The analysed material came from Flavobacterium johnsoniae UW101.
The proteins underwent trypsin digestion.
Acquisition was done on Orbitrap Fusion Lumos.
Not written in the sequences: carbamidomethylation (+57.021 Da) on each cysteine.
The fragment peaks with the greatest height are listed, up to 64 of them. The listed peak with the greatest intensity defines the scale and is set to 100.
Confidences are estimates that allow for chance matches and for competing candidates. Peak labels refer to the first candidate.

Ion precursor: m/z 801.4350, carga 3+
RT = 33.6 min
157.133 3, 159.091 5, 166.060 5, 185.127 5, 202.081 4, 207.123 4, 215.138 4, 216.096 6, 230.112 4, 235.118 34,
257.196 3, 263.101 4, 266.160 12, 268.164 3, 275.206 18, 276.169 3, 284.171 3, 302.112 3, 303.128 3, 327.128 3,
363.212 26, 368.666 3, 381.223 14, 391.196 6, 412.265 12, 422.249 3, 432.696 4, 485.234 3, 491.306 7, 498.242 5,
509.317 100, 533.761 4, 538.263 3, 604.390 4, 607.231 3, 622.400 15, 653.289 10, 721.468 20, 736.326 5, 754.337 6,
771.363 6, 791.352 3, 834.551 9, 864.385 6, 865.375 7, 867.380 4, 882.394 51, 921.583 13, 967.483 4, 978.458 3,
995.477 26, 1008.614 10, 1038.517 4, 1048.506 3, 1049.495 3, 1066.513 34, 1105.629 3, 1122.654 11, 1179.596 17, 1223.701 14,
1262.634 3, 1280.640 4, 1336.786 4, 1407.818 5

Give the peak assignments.
275.206  y(2)
412.265  y(3)
509.317  y(4)
622.400  y(5)
721.468  y(6)
834.551  y(7)
921.583  y(8)
1008.614  y(9)
1122.654  y(10)
1223.701  y(11)
1336.786  y(12)
1407.818  y(13)
276.169  b(2)
391.196  b(3)
538.263  b(4)
653.289  b(5)
754.337  b(6)
882.394  b(7)
995.477  b(8)
498.242  b(8)^2+
1066.513  b(9)
533.761  b(9)^2+
1179.596  b(10)
1280.640  b(11)
257.196  y(2)-18
491.306  y(4)-18
1105.629  y(10)-17
736.326  b(6)-18
368.666  b(6)-18^2+
864.385  b(7)-18
865.375  b(7)-17
432.696  b(7)-18^2+
978.458  b(8)-17
1048.506  b(9)-18
1049.495  b(9)-17
1262.634  b(11)-18
967.483  a(8)
1038.517  a(9)
157.133  int IA-28
185.127  int IA
202.081  int NS
207.123  int PH-28
215.138  int LT
216.096  int TN
230.112  int TQ
235.118  int PH
263.101  int FD
266.160  int HK
303.128  int TNS
363.212  int PHK

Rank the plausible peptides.
KFDFDTQIALTNSSIVIPHKK
Chance of being right: 99%
Next best: none in contention

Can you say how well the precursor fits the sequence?
The deviation from the calculated m/z of 801.4408 is -7.2 ppm.